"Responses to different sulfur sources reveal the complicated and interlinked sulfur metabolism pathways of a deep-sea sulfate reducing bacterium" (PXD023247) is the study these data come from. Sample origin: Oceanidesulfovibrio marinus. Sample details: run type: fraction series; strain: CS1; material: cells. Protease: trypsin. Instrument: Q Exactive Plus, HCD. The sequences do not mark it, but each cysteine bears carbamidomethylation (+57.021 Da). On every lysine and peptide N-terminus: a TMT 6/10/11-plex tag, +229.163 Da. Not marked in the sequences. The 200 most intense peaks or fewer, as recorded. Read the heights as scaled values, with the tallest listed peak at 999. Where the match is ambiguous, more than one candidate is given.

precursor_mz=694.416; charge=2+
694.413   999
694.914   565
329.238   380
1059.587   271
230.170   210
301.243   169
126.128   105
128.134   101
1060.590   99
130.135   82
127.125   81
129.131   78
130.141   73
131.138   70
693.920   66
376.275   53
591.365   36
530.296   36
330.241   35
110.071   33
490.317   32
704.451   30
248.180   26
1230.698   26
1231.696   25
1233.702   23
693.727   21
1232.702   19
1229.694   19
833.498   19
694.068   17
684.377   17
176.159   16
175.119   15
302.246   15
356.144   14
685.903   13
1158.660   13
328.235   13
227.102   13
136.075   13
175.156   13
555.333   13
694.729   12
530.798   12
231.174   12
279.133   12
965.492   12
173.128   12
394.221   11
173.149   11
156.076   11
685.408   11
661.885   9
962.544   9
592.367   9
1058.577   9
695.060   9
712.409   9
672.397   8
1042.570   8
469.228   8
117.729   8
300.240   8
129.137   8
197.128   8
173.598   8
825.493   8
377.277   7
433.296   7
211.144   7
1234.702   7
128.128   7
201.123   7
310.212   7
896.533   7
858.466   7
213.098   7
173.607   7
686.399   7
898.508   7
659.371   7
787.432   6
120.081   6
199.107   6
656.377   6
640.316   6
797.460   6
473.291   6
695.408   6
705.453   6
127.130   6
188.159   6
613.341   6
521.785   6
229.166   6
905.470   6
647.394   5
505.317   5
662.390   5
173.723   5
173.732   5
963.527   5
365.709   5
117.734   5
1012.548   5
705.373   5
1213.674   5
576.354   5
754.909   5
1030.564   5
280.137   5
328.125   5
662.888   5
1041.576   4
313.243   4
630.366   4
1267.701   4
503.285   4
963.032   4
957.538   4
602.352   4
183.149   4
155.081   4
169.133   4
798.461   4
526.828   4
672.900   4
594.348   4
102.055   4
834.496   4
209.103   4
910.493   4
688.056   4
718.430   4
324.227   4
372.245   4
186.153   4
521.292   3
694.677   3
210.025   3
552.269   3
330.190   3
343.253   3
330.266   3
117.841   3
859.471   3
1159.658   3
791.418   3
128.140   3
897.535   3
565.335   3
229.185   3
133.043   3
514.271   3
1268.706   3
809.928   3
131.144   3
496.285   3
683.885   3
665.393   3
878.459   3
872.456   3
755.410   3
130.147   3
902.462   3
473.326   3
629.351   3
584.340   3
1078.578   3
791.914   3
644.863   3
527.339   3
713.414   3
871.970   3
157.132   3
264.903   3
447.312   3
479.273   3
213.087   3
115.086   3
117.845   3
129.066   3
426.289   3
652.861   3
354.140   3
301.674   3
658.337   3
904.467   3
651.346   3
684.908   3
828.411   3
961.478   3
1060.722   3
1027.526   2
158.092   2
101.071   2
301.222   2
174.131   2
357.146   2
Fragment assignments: [(376.275, "y1"), (490.317, "y2"), (591.365, "y3"), (704.451, "y4"), (833.498, "y5"), (1059.587, "y7"), (530.296, "y7++"), (329.238, "b1"), (426.289, "b2"), (555.333, "b3"), (684.377, "b4"), (797.460, "b5"), (898.508, "b6"), (1012.548, "b7"), (473.291, "y2-NH3"), (1041.576, "y7-H2O"), (1042.570, "y7-NH3"), (521.292, "y7-H2O++"), (521.785, "y7-NH3++"), (301.243, "a1"), (527.339, "a3"), (656.377, "a4"), (685.408, "prec-H2O++"), (685.903, "prec-NH3++"), (694.413, "prec++"), (199.107, "internal PE-CO"), (227.102, "internal PE"), (356.144, "internal PEE"), (469.228, "internal PEEL"), (102.055, "Imm-E"), (230.170, "whole tag"), (126.128, "tag reporter"), (127.125, "tag reporter"), (127.130, "tag reporter"), (128.128, "tag reporter"), (128.134, "tag reporter"), (128.140, "tag reporter"), (129.131, "tag reporter"), (129.137, "tag reporter"), (130.135, "tag reporter"), (130.141, "tag reporter"), (130.147, "tag reporter"), (131.138, "tag reporter"), (131.144, "tag reporter"), (231.174, "whole tag M+1"), (302.246, "a1 M+1"), (330.241, "b1 M+1"), (357.146, "internal PEE M+1"), (377.277, "y1 M+1"), (530.798, "y7++ M+1"), (592.367, "y3 M+1"), (686.399, "prec-NH3++ M+1"), (694.914, "prec++ M+1"), (705.453, "y4 M+1"), (798.461, "b5 M+1"), (834.496, "y5 M+1"), (1060.590, "y7 M+1")]
Leading candidate: VPEELTNK
How sure: very high
Close rivals: n/a
Molecular formula: C56[13C]8H108N12[15N]2O19 | Monoisotopic mass: 1386.8124 Da | Share of listed intensity explained: 80% | Cleavages seen: 7 of 7 | Protein match: Uncharacterized protein (DQK91_02230, A0A6P1ZN31) | Position in protein: 73-80 | Organism: Oceanidesulfovibrio marinus | Peptide ends: one end was not made by the enzyme | Residues whose order the peaks leave open: none